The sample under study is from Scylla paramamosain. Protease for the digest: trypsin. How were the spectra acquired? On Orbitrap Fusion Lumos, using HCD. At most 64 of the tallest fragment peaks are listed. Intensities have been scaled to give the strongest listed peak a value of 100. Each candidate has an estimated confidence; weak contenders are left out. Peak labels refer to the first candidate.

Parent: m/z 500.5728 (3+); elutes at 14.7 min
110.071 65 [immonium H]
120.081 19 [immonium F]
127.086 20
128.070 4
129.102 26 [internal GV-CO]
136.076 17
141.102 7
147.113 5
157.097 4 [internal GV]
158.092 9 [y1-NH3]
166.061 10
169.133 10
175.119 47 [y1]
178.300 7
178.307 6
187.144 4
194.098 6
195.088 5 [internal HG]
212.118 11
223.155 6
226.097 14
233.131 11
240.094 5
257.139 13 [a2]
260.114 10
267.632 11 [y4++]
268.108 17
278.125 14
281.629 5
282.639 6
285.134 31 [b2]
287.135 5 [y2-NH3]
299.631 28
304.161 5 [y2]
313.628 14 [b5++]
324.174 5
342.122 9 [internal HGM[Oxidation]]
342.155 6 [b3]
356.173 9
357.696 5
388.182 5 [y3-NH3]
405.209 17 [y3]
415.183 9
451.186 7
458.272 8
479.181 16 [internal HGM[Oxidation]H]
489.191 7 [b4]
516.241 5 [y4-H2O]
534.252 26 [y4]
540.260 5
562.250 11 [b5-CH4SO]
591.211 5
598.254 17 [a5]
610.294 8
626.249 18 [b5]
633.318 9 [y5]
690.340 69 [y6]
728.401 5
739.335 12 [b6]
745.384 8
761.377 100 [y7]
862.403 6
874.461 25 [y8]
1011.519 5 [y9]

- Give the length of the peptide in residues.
  The peptide is 13 residues long.

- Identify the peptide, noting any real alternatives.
  FHGM[Oxidation]HLAGVETER
Confidence: 0.99

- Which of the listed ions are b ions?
  b2, b3, b4, b5 and b6.

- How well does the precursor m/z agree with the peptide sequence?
  From the calculated m/z, 500.5735, an error of -1.4 ppm follows.

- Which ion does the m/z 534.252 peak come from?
  The ion y4 accounts for m/z 534.252: the last 4 residues (ETER), charge 1+.